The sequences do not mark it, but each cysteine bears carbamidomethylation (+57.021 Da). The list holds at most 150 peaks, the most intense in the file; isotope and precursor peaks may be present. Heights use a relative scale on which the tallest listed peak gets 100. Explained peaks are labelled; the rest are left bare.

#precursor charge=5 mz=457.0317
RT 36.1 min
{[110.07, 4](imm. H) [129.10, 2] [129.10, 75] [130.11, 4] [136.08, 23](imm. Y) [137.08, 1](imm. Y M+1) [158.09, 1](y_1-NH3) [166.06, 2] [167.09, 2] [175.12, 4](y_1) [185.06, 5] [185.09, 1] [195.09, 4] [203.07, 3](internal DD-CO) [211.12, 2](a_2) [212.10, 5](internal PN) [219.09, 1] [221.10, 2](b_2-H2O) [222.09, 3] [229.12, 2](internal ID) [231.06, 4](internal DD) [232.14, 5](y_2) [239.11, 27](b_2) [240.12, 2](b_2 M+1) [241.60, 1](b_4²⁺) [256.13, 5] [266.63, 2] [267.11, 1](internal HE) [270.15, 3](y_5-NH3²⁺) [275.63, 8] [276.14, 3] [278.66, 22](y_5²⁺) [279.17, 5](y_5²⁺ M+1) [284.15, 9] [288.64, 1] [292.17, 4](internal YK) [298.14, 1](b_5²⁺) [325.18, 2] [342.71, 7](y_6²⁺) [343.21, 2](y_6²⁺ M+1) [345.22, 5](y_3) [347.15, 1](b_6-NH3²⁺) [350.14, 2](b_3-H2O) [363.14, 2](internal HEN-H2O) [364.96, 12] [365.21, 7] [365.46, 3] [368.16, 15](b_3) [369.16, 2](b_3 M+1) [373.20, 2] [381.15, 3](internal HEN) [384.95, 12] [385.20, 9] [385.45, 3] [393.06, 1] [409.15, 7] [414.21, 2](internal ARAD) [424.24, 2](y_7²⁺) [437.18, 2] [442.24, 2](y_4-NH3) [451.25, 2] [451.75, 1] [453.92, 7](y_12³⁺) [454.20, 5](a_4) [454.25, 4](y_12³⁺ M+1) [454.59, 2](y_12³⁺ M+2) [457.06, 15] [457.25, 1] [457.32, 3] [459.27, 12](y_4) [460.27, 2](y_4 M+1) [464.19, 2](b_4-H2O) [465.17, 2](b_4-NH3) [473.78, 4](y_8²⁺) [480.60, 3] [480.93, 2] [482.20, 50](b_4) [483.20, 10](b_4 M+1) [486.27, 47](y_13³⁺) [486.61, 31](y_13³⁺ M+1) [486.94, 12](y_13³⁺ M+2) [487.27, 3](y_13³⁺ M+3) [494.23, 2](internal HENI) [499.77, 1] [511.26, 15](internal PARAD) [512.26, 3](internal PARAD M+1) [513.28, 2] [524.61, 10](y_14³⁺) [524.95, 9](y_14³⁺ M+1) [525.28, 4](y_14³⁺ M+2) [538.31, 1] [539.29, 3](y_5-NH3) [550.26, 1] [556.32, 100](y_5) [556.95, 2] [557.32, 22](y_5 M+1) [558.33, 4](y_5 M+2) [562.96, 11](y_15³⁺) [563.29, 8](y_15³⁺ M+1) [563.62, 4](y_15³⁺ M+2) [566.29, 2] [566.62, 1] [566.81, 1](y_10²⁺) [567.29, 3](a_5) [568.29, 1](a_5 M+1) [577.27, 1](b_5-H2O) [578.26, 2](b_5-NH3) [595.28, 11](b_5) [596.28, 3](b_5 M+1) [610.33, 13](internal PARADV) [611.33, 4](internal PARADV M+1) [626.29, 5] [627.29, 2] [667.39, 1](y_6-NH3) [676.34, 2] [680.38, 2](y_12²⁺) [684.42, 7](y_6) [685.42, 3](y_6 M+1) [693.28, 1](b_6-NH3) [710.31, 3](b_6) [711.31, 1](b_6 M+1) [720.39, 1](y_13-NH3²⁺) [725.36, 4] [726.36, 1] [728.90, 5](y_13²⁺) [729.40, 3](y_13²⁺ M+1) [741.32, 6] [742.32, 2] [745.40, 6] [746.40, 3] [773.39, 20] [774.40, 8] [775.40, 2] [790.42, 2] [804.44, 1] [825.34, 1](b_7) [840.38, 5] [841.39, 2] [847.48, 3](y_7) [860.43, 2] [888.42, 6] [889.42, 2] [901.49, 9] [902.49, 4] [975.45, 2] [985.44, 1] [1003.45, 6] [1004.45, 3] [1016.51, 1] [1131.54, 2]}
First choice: THENIDDPARADVYKPNLGR
Assignment confidence: high
Theoretical neutral mass: 2280.1247 Da
Error: -1.1 ppm
Intensity explained: 65%
Bonds covered: 16 of 19
Measured neutral mass: 2280.122 Da
Stretches of unproven order: T1-H2, A9-R10, A11-D12

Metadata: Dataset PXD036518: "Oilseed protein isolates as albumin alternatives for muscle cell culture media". The sample: organism: Brassica napus; material: rapeseed protein isolate; extract: alkaline extraction, acid precipitation, soluble at pH 7.2, ultrafiltration 3 kDa. Digestion protease: trypsin. Instrument and fragmentation method: Orbitrap Exploris 480, HCD.